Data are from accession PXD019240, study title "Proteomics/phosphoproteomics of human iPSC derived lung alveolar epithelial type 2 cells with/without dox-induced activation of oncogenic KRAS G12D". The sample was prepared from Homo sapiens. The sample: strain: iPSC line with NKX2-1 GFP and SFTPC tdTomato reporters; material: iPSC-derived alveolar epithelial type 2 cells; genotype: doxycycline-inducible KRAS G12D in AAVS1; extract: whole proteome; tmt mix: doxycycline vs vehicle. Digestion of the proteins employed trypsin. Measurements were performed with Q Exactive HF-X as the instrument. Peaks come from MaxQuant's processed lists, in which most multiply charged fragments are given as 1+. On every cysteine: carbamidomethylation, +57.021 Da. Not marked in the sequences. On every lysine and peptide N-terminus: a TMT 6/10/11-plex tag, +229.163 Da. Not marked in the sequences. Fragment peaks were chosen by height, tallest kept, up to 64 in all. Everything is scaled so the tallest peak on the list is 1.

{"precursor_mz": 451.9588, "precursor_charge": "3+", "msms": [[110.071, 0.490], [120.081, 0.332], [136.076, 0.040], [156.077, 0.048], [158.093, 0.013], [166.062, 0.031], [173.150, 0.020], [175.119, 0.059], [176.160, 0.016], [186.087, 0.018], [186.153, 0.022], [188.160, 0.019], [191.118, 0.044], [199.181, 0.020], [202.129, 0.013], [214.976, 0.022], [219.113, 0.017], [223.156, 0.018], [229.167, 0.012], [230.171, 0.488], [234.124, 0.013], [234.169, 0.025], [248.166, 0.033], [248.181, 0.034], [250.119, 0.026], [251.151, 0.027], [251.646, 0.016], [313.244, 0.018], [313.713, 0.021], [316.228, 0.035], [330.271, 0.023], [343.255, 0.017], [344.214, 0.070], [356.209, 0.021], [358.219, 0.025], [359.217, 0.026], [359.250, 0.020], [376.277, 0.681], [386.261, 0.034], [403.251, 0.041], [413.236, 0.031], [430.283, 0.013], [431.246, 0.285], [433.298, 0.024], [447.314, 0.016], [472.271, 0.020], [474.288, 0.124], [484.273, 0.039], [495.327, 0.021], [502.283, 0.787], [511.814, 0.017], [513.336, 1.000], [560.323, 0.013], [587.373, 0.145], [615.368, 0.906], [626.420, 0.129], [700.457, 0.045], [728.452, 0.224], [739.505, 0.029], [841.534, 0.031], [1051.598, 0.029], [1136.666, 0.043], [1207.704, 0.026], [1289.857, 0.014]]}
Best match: NSALIIHK
Conf.: firm
Modifications: only the fixed ones; Elemental formula: C56[13C]8H110N14[15N]2O15; Precursor error: +0.0 ppm; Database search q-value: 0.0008; Protein match: Zinc finger protein 845 (ZNF845, Q96IR2); Taxon: Homo sapiens
Fragment annotation: 513.336 -> y2, 615.368 -> b4, 502.283 -> b3, 376.277 -> y1, 110.071 -> immonium H, 230.171 -> whole tag, 431.246 -> b2, 728.452 -> b5, 587.373 -> a4, 626.420 -> y3, 474.288 -> a3, 344.214 -> b1, 700.457 -> a5, 403.251 -> a2, 484.273 -> b3-H2O, 841.534 -> b6, 413.236 -> b2-H2O, 739.505 -> y4, 251.151 -> internal IH, 495.327 -> y2-H2O, 313.713 -> y3 2+, 359.250 -> y1-NH3, 223.156 -> internal IH-CO